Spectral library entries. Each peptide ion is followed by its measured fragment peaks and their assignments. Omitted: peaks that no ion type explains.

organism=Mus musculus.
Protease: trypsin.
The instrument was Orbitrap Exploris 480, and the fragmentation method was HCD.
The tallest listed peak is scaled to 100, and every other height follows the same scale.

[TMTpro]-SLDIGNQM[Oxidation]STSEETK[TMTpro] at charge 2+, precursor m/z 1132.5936
305.216 <22> <cleaved tag>
392.249 <17> <b1>
451.323 <65> <y1>
505.334 <16> <b2>
552.371 <30> <y2>
620.361 <100> <b3>
681.414 <21> <y3>
733.443 <26> <b4>
790.469 <15> <b5>
897.489 <28> <y5>
904.512 <20> <b6>
998.539 <11> <y6>
1004.573 <12> <a7>
1032.572 <15> <b7>
1067.559 <16> <y7-H2O>
1085.570 <31> <y7>
1100.590 <54> <p-CH4SO^2>
1168.605 <16> <y8-CH4SO>
1410.717 <11> <y10-CH4SO>
1467.731 <17> <y11-CH4SO>
Certainty: near certain, 99%

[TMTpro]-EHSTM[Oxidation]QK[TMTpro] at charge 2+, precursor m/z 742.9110
434.261 <45> <b1>
451.323 <30> <y1>
543.326 <23> <a2>
571.319 <31> <b2>
658.352 <15> <b3>
662.421 <24> <y3-CH4SO>
710.912 <100> <p-CH4SO^2>
759.402 <20> <b4>
914.500 <15> <y5>
Certainty: near certain, 98%

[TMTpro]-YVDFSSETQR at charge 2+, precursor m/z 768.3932
120.081 <11> <immonium F>
158.093 <8> <y1-NH3>
175.120 <36> <y1>
286.152 <4> <y2-NH3>
303.179 <6> <y2>
305.216 <25> <cleaved tag>
387.201 <7> <y3-NH3>
404.228 <26> <y3>
440.286 <9> <a1>
468.281 <21> <b1>
567.350 <9> <b2>
620.304 <6> <y5>
682.378 <28> <b3>
707.335 <8> <y6>
829.448 <8> <b4>
836.392 <4> <y7-H2O>
854.405 <100> <y7>
916.479 <9> <b5>
952.406 <5> <y8-NH3>
969.430 <14> <y8>
985.505 <5> <b6-H2O>
1068.503 <13> <y9>
1132.554 <8> <b7>
Certainty: near certain, 99%

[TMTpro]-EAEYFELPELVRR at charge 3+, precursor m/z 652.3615
120.081 <92> <immonium F>
136.076 <62> <immonium Y>
157.109 <5> <y1-H2O>
175.120 <66> <y1>
199.109 <5> <int PE-CO>
227.104 <12> <int PE>
272.192 <12> <y4^2>
277.120 <9> <int FE>
340.189 <14> <int ELP>
364.153 <5> <int AEY>
376.727 <12> <y6-NH3^2>
385.240 <48> <y6^2>
430.291 <5> <y3>
434.260 <18> <b1>
440.184 <6> <int EYF>
441.782 <34> <y7^2>
505.297 <18> <b2>
526.349 <11> <y4-NH3>
543.376 <13> <y4>
595.360 <27> <int PELVR>
606.344 <10> <a3>
634.341 <96> <b3>
655.391 <14> <y5-NH3>
661.371 <12> <y10^2>
672.418 <8> <y5>
752.445 <55> <y6-NH3>
761.411 <14> <y12^2>
761.913 <15> <y12^2 iso1>
769.409 <14> <a4>
769.472 <67> <y6>
797.405 <100> <b4>
865.531 <14> <y7-NH3>
882.558 <16> <y7>
916.479 <10> <a5>
944.474 <39> <b5>
994.573 <13> <y8-NH3>
1011.599 <7> <y8>
1045.524 <9> <a6>
1073.517 <44> <b6>
1141.645 <13> <y9-NH3>
1158.671 <9> <y9>
1186.601 <7> <b7>
1304.705 <7> <y10-NH3>
1321.734 <5> <y10>
1504.794 <5> <y12-NH3>
Certainty: near certain, 99%

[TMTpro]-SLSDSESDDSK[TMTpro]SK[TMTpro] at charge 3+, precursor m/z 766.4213
305.215 <67> <cleaved tag>
392.249 <59> <b1>
451.323 <42> <y1>
477.342 <12> <a2>
505.336 <27> <b2>
529.351 <55> <y4^2>
538.355 <52> <y2>
586.864 <40> <y5^2>
592.366 <48> <b3>
687.895 <14> <y7^2>
707.395 <100> <b4>
760.416 <14> <p-H2O^3>
794.428 <22> <b5>
795.934 <29> <y9^2>
853.450 <12> <y10^2>
880.452 <14> <b11^2>
923.469 <32> <b6>
953.505 <13> <y12^2>
1057.692 <15> <y4>
1125.532 <51> <b8>
1172.724 <15> <y5>
1240.557 <77> <b9>
Certainty: near certain, 99%